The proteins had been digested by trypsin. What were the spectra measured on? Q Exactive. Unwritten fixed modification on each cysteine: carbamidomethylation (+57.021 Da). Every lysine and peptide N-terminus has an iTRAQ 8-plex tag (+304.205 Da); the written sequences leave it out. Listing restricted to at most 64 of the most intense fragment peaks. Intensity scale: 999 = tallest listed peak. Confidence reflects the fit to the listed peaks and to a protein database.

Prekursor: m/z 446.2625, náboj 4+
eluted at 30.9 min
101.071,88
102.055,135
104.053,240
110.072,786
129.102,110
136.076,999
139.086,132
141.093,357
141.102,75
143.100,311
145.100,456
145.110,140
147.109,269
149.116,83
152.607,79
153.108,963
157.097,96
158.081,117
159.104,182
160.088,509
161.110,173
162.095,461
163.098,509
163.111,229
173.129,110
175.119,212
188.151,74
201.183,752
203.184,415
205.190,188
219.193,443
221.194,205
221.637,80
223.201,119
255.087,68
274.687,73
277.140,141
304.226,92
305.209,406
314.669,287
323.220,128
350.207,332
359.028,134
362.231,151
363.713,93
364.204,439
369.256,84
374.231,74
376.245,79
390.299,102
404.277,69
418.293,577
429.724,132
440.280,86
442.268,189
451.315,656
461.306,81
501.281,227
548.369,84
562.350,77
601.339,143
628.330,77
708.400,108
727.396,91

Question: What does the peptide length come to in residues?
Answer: Residues: 9.

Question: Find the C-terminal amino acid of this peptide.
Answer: Lysine (K)

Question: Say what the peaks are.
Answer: y1 +K (451.315) | y3 +PC (708.400) | y5^2+ +HR (501.281) | y7^2+ +SI (601.339) | b1 +L (418.293) | a1 (390.299) | Imm-H (110.072) | Imm-Y (136.076) | cleaved tag (305.209)

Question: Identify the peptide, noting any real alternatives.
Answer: LYSIHRPCK
Confidence: secure, 98%

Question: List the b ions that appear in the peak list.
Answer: b1.